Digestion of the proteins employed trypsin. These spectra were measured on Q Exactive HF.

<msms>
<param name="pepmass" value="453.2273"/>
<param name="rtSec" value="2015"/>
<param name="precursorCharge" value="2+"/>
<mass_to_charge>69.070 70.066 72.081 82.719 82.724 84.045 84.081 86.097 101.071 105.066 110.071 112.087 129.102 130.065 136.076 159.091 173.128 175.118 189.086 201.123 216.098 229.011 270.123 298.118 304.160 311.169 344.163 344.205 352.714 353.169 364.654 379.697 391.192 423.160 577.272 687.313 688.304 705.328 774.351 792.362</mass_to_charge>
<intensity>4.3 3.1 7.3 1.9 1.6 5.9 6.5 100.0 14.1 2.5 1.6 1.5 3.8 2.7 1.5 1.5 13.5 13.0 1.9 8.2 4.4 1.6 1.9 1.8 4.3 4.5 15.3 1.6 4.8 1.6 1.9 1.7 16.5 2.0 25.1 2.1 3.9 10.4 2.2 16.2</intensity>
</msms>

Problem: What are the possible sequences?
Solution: ISQWSER
Certainty: 0.99
Other contenders: none

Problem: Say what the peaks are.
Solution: 84.045 is E-H2O immonium, 86.097 is L/I immonium, 101.071 is Q immonium, 112.087 is R-NH3 immonium, 159.091 is W immonium, 173.128 is a_2, 175.118 is y_1, 201.123 is b_2, 216.098 is SQ internal, 304.160 is y_2, 311.169 is b_3-H2O, 344.163 is y_5-H2O 2+, 353.169 is y_5 2+, 391.192 is y_3, 577.272 is y_4, 687.313 is y_5-H2O, 688.304 is y_5-NH3, 705.328 is y_5, 774.351 is y_6-H2O, 792.362 is y_6

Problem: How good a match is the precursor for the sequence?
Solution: The theoretical value, m/z 453.2274, yields a relative error of -0.3 ppm.

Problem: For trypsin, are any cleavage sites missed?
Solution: None were missed.

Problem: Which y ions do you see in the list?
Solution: y1, y2, y3, y4, y5 and y6.

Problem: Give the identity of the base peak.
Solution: Assignment for m/z 86.097: L/I immonium, i.e. the immonium ion of leucine or isoleucine.